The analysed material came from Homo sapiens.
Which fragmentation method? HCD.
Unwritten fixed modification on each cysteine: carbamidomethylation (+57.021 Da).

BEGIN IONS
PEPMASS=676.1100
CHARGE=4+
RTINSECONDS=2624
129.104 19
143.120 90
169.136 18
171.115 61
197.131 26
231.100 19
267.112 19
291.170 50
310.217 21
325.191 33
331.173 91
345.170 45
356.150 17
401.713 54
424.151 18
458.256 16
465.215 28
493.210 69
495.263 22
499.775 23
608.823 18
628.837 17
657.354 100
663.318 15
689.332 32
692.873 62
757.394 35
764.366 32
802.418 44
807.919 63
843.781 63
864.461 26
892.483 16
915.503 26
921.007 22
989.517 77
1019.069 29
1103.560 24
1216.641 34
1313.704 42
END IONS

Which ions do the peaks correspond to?
764.366 → y6
892.483 → y7
989.517 → y8
495.263 → y8++
1103.560 → y9
1216.641 → y10
608.823 → y10++
1313.704 → y11
657.354 → y11++
692.873 → y12++
757.394 → y13++
807.919 → y14++
864.461 → y15++
921.007 → y16++
171.115 → b2
663.318 → b6
143.120 → a2
231.100 → internal TE

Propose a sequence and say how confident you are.
VAPEEHPTLLTEAPLNPKANREKM[+15.9949] (prob. 99%)

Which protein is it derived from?
Actin, alpha skeletal muscle (ACTA1, P68133), residues 98 to 121 (shared; other genes: 3).

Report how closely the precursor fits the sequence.
Calculation gives m/z 676.1049, hence an error of +7.5 ppm.